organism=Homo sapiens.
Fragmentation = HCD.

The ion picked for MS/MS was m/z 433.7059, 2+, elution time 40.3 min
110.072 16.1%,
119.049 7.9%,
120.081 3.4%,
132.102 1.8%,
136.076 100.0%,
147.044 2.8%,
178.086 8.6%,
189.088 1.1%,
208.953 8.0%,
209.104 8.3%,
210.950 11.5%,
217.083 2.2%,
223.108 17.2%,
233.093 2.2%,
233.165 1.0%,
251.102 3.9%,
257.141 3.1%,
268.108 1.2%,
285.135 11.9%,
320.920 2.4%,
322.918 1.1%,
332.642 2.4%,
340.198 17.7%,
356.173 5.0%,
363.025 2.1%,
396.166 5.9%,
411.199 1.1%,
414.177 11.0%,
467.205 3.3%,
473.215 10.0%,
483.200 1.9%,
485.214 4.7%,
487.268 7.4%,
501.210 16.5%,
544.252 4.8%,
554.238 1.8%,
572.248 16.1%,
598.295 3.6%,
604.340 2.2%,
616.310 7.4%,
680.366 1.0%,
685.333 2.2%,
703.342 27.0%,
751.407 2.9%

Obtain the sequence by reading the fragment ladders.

Precursor m/z 433.7059 at 2+ works out to 865.397 Da neutral mass.

y ladder, read from the C-terminal end, beginning with water plus a proton (19.018):
y1 132.102: +113.084 = L/I
y3 340.198: +208.096 = a gap that could be A + H
y4 487.268: +147.070 = F
y5 616.310: +129.042 = E
y6 703.342: +87.032 = S
Delta (MH+ - last y): 163.06 = Y

From these steps alone: YSEF<gap 208.096>L. Leu and Ile weigh the same, so both are written L.

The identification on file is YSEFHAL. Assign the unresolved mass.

- HA: calculated 208.096, observed 208.096
Peptide mass: 865.397 Da (calculated).

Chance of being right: 99%
Ion assignments: 110.072 [imm. H] | 120.081 [imm. F] | 132.102 [y1] | 136.076 [imm. Y] | 189.088 [internal SE-CO] | 209.104 [internal HA] | 217.083 [internal SE] | 223.108 [a2] | 233.093 [b2-H2O] | 251.102 [b2] | 257.141 [internal FH-CO] | 285.135 [internal FH] | 332.642 [b5 2+] | 340.198 [y3] | 356.173 [internal FHA] | 396.166 [internal EFH-H2O] | 414.177 [internal EFH] | 485.214 [internal EFHA] | 487.268 [y4] | 501.210 [internal SEFH] | 598.295 [y5-H2O] | 616.310 [y5] | 685.333 [y6-H2O] | 703.342 [y6]